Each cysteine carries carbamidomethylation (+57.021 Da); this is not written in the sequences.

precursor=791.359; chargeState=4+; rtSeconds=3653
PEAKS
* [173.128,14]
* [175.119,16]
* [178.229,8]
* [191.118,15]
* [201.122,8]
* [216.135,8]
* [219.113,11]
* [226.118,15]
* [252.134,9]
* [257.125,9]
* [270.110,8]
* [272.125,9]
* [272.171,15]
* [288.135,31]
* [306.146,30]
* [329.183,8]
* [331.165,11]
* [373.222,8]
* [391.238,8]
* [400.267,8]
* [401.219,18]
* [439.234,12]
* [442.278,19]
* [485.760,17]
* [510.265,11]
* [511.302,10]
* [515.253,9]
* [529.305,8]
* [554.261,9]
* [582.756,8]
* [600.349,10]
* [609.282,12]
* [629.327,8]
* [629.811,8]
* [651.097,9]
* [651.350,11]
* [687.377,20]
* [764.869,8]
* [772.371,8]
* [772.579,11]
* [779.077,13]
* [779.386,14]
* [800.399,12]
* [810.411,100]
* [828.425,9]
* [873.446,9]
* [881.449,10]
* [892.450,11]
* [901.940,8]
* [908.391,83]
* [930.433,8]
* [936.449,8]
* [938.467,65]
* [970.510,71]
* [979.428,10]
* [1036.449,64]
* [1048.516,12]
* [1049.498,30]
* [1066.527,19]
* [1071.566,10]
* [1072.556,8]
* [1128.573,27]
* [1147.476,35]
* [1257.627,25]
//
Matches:
* SKDPGS[Phospho]PQLNQEAMADGVEGTPWSAEKPR	0.98
Mods: phosphorylation on S6 | Share of listed intensity explained: 30% | Backbone bonds with an ion: 15 of 28 | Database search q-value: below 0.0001 | Protein match: CapZ-interacting protein (Rcsd1, Q3UZA1) | Location: 211-239 | Order not shown by the fragments: S1-K2, P4-M14, D16-V18
Fragment matches:
| m/z | ion |
|---|---|
| 175.119 | y1 |
| 216.135 | b2 |
| 270.110 | DPG internal |
| 272.125 | DGV internal |
| 272.171 | y2 |
| 329.183 | AEK internal |
| 331.165 | b3 |
| 400.267 | y3 |
| 485.760 | y8(2+) |
| 511.302 | y4-H2O |
| 529.305 | y4 |
| 554.261 | b6-H3PO4 |
| 600.349 | y5 |
| 629.327 | y11(2+) |
| 687.377 | y6 |
| 764.869 | y14(2+) |
| 800.399 | y15(2+) |
| 873.446 | y7 |
| 892.450 | b9-H3PO4 |
| 970.510 | y8 |
| 1071.566 | y9 |
| 1128.573 | y10 |
| 1257.627 | y11 |

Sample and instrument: Sample organism: Mus musculus. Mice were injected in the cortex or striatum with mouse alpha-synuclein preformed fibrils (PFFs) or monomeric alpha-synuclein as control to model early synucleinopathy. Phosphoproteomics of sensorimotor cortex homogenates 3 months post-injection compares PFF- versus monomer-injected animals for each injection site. Sample details: strain: C57; material: sensorimotor cortex homogenate; treatment: monomeric alpha-synuclein (control); time: 3 months post-injection; extract: phosphopeptide enrichment (PolyMAC). The proteins were cleaved with trypsin. Measured on Orbitrap Fusion Lumos (HCD).